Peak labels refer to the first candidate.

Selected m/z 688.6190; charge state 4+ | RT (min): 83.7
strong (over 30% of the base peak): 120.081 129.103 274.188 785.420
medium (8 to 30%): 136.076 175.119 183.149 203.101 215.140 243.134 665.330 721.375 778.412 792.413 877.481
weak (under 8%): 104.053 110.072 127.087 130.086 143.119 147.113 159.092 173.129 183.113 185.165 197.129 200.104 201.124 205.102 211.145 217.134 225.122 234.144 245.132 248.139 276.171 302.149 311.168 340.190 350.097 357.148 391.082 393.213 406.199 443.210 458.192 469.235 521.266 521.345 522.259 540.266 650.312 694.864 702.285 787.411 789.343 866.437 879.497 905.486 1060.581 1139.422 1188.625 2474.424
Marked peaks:
175.119  y1 +R
274.188  y2 +V
785.420  y7
393.213  y7²⁺
1060.581  y9 +FK
1188.625  y10 +Q
694.864  y12²⁺ +EA
665.330  b5
778.412  b6 +I
877.481  b7 +V
183.149  internal-PI-CO
200.104  internal-AQ
211.145  internal-PI
215.140  internal-EL-CO
225.122  internal-EL-H2O
243.134  internal-EL
245.132  internal-LM
276.171  internal-FK
340.190  internal-PIE
406.199  internal-YEL
540.266  internal-PIEEA
104.053  M immonium
120.081  F immonium
136.076  Y immonium
Matches:
1. KYELMIVFPIEEAQFKPGIEDVR, probable, 90%
Modified residues: none | Error: +4.2 ppm | Bonds covered: 9 of 22 | Protein: Small ribosomal subunit protein bS6 (rpsF, A0AA87NL03)

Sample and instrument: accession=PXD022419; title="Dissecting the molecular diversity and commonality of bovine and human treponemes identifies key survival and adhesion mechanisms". Sample conditions: material: cell pellet. The protein sample was treated with trypsin for digestion. The experiment used Q Exactive as its mass spectrometer.